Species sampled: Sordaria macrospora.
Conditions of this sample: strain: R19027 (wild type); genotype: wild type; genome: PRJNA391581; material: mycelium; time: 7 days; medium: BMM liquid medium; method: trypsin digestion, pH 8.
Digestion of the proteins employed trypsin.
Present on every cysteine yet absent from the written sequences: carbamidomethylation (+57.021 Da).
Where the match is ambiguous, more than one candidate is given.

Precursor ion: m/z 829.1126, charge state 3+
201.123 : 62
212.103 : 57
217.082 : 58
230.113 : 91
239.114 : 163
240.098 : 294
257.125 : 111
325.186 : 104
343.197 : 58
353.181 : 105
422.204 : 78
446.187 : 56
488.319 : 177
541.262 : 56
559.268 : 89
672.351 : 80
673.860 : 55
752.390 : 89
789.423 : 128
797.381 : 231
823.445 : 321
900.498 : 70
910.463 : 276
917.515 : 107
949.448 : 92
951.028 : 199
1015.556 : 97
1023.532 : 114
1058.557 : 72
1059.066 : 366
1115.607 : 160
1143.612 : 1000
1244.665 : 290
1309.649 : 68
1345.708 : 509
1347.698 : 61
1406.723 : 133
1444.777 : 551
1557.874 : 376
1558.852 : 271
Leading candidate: QQISETQIIVTTPEKWDVITR
Posterior probability: 99%
Mods: none
Theoretical neutral mass: 2484.3224 Da
Error: -2.6 ppm
Explained intensity: 74%
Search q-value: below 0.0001
Protein match: RNA helicase (SMACR_04342, A0A8S9A3V3)
Neutral mass: 2484.316 Da
Annotated peaks:
m/z 1143.612: y9
m/z 1444.777: y12
m/z 1345.708: y11
m/z 1557.874: y13
m/z 823.445: precursor-NH3+++
m/z 240.098: b2-NH3
m/z 1244.665: y10
m/z 910.463: b8-H2O
m/z 797.381: b7-H2O
m/z 488.319: y4
m/z 239.114: b2-H2O
m/z 789.423: y6
m/z 1023.532: b9-H2O
m/z 257.125: b2
m/z 917.515: y7
m/z 353.181: b3-NH3
m/z 325.186: int(TQI-H2O)
m/z 230.113: int(TQ)
m/z 1058.557: y18++
m/z 900.498: y7-NH3
m/z 201.123: int(IS)
m/z 343.197: int(TQI)
m/z 217.082: int(SE)
m/z 212.103: int(TQ-H2O)
m/z 446.187: int(SETQ)